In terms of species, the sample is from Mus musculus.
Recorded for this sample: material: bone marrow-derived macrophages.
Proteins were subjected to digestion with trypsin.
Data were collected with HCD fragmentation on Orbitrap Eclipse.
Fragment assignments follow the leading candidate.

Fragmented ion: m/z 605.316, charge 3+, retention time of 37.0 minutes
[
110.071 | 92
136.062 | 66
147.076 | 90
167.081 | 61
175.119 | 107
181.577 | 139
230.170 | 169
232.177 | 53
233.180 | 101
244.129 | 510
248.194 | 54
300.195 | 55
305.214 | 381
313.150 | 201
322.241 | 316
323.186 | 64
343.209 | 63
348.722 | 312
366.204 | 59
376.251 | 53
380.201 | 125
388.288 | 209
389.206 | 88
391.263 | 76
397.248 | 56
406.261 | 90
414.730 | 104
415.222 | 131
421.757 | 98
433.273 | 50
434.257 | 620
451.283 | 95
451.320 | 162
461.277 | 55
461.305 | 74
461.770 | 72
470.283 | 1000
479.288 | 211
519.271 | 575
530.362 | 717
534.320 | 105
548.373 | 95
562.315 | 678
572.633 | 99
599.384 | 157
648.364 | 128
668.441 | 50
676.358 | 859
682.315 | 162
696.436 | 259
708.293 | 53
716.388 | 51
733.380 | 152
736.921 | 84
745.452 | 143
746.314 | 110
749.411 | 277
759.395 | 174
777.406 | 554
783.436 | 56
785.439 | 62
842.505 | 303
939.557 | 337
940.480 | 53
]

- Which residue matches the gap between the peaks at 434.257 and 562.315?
  Gap 128.058: glutamine (Q), residue mass 128.059.

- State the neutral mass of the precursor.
  1812.926 Da; that is (m/z − 1.00728) times 3.

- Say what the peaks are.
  [(147.076, "y1"), (244.129, "y2"), (305.214, "cleaved tag"), (313.150, "y3-H3PO4"), (380.201, "y7 3+"), (406.261, "a1"), (421.757, "y5-H3PO4 2+"), (434.257, "b1"), (470.283, "y6-H3PO4 2+"), (519.271, "y6 2+"), (530.362, "internal-PK(tmtpro)"), (534.320, "a2"), (562.315, "b2"), (648.364, "a3"), (676.358, "b3"), (736.921, "b8-H3PO4 2+"), (745.452, "y4-H3PO4"), (749.411, "a4"), (759.395, "b4-H2O"), (777.406, "b4"), (842.505, "y5-H3PO4"), (939.557, "y6-H3PO4"), (940.480, "y5")]

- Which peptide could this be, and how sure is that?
  (tmtpro)-EQNTPPK(tmtpro)S(ph)PQ - 99%